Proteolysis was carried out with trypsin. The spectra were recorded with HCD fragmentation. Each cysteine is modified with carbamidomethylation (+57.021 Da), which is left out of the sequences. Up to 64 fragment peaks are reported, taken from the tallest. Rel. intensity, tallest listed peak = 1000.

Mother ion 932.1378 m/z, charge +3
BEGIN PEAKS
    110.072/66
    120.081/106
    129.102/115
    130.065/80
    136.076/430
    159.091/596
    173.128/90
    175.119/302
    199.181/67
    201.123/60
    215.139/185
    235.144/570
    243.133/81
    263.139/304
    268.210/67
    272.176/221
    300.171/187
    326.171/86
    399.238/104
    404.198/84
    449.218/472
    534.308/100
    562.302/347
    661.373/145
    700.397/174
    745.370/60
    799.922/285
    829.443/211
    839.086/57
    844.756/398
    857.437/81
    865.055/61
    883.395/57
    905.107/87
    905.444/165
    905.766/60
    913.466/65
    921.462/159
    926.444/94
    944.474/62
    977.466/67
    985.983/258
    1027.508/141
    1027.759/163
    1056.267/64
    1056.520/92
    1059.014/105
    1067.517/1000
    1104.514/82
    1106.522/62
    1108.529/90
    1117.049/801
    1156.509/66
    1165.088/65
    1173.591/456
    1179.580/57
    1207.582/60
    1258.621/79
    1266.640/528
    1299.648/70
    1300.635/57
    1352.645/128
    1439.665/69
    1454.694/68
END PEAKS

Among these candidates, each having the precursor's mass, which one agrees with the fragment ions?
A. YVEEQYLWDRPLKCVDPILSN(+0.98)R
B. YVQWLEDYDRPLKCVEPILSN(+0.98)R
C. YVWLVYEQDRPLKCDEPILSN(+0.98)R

C fits best.

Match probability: 99%
Marked peaks: 175.119 (y1); 700.397 (y6); 829.443 (y7); 944.474 (y8); 799.922 (y13^2); 857.437 (y14^2); 921.462 (y15^2); 985.983 (y16^2); 1067.517 (y17^2); 1117.049 (y18^2); 1173.591 (y19^2); 1266.640 (y20^2); 844.756 (y20^3); 263.139 (b2); 449.218 (b3); 562.302 (b4); 661.373 (b5); 977.466 (y16-NH3^2); 1059.014 (y17-NH3^2); 1108.529 (y18-NH3^2); 1165.088 (y19-NH3^2); 235.144 (a2); 534.308 (a4); 173.128 (int. LS-CO); 201.123 (int. LS); 272.176 (int. WL-CO); 300.171 (int. WL); 399.238 (int. VWL); 136.076 (imm. Y); 159.091 (imm. W)